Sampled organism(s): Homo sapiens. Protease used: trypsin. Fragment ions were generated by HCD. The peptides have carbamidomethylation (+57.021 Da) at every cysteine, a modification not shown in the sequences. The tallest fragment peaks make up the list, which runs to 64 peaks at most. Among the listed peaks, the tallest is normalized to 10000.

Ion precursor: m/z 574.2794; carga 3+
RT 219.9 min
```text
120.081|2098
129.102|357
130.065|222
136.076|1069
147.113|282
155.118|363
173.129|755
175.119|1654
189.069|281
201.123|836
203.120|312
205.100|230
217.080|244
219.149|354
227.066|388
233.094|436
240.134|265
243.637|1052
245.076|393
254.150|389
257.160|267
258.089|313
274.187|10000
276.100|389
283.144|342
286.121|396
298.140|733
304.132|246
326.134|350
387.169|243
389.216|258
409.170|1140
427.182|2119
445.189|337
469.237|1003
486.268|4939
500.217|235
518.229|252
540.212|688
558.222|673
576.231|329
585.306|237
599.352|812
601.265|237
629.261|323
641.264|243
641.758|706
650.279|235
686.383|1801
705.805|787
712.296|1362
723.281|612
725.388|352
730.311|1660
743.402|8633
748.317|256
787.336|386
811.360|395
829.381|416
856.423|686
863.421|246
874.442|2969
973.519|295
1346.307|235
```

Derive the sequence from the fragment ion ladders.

The precursor is at m/z 574.2794, its charge is 3+, and its neutral mass is 1719.816 Da.

From the C-terminus, the y series, with water plus one proton (19.018) as its origin:
y1 175.119: +156.101 = R
y2 274.187: +99.068 = V
y3 389.216: +115.029 = D
y4 486.268: +97.052 = P
y5 599.352: +113.084 = L/I
y6 686.383: +87.031 = S
y7 743.402: +57.019 = G
y8 874.442: +131.040 = M
y9 973.519: +99.077 = V
Step from the final y ion to the whole peptide (MH+): 747.30 = residues left unassigned

b series | from N-terminus | start H+ (1.007):
b2 245.076: +244.069 = possibly D + E, or M(+15.99) + P
b4 445.189: +200.113 = possibly L/I + S, or T + V
b5 576.231: +131.042 = M
b7 748.317: +172.086 = possibly A + T

Putting the steps together: {244.069}{200.113}M{172.086}VMGSLPDVR. This is not a full sequence. L stands for leucine or isoleucine, which have the same mass.

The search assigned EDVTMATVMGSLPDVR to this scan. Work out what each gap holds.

ED weighs 244.070, for the gap of 244.069.
VT weighs 200.116, for the gap of 200.113.
AT weighs 172.085, for the gap of 172.086.
Calculated mass 1719.817 Da; observed 1719.816 Da.

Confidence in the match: high
Fragment annotation: 274.187 y2 | 743.402 y7 | 486.268 y4 | 874.442 y8 | 427.182 b4-18 | 686.383 y6 | 730.311 b7-18 | 175.119 y1 | 243.637 y4^2+ | 469.237 y4-17 | 201.123 int. VT | 599.352 y5 | 173.129 int. VT-28 | 856.423 y8-18 | 558.222 b5-18 | 233.094 int. TM | 829.381 b8-18 | 286.121 int. TMA-18 | 245.076 b2 | 276.100 int. MGS | 227.066 b2-18 | 725.388 y7-18 | 326.134 b3-18 | 445.189 b4 | 576.231 b5 | 629.261 b6-18 | 258.089 int. MGS-18 | 973.519 y9 | 189.069 int. MG | 257.160 y2-17 | 389.216 y3 | 748.317 b7 | 304.132 int. TMA | 217.080 a2 | 205.100 int. TM-28